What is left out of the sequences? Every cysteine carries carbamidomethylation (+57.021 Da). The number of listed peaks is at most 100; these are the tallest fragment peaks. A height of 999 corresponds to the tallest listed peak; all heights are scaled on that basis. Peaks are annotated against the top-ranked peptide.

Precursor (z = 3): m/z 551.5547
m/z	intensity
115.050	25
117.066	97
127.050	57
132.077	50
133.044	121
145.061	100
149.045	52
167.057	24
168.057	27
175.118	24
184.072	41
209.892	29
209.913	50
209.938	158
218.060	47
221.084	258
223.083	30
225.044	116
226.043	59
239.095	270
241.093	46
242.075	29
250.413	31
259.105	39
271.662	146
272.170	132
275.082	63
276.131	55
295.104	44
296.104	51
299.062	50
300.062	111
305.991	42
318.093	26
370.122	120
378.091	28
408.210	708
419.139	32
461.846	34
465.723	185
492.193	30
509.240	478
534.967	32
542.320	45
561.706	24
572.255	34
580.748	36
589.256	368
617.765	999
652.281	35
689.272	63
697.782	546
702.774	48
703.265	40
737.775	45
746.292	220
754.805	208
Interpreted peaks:
m/z 617.765: y11++
m/z 408.210: y7++
m/z 697.782: y12++
m/z 509.240: y9++
m/z 589.256: y10++
m/z 746.292: y13-NH3++
m/z 754.805: y13++
m/z 465.723: y8++
m/z 271.662: y4++
m/z 272.170: y2
m/z 133.044: imm. C(cam)
m/z 145.061: b2
m/z 117.066: a2
m/z 275.082: internal-NC
m/z 689.272: y12-NH3++
m/z 127.050: b2-H2O
m/z 218.060: internal-CG
m/z 241.093: b3-H2O
m/z 542.320: y4
m/z 259.105: b3
m/z 580.748: y10-NH3++
m/z 419.139: b4
m/z 242.075: b3-NH3
m/z 378.091: internal-CGC
m/z 175.118: y1
Candidate: GSNCGCSDSGENRPR (0.99)
PTMs: only the fixed ones | Elemental formula: C59H97N25O27S2 | Mass error: -0.3 ppm | Cleavages seen: 10 of 14 | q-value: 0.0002 | From protein: Uncharacterized protein (CD630_15810, Q186D6) | Location: 42-56 | Taxon: Clostridioides difficile | Neutral mass: 1651.642 Da

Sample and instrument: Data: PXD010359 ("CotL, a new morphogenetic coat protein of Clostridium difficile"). The sample derives from Clostridioides difficile 630. Sample conditions: strain: 630; material: spores; extract: total spore proteins, urea 8 M. Cleavage enzyme: trypsin. The measurements used Q Exactive HF as the mass spectrometer and HCD for fragmentation.